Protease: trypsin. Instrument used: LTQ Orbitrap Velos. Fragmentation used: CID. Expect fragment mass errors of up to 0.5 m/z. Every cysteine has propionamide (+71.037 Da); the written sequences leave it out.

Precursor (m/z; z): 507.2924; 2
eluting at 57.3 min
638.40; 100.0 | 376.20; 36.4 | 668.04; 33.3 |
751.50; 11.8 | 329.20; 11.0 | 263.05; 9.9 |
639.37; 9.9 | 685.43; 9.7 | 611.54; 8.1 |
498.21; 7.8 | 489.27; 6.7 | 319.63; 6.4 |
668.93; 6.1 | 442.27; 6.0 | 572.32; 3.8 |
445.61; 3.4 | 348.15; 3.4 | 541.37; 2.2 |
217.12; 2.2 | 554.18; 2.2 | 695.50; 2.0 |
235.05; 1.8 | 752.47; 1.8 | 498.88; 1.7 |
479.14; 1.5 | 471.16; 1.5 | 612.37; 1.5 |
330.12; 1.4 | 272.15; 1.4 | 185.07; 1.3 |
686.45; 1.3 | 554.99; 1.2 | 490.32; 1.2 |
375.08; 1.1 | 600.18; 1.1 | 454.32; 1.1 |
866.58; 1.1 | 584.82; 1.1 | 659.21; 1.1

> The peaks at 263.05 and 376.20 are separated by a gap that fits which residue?
The match is leucine or isoleucine (L/I): gap 113.15, residue mass 113.08.

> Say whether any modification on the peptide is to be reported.
No modifications to list.

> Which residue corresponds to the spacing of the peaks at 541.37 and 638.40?
Gap 97.03: proline (P), residue mass 97.05.

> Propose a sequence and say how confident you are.
1) FDIPVIGPR (99%)

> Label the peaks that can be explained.
272.15 = y2, 329.20 = y3, 442.27 = y4, 541.37 = y5, 638.40 = y6, 319.63 = y6 2+, 751.50 = y7, 263.05 = b2, 376.20 = b3, 572.32 = b5, 685.43 = b6, 554.18 = b5-H2O, 348.15 = a3, 498.21 = prec-H2O 2+, 639.37 = y6 iso1, 686.45 = b6 iso1, 752.47 = y7 iso1

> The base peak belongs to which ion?
The peak at m/z 638.40 is y6: the last 6 residues (PVIGPR), charge 1+.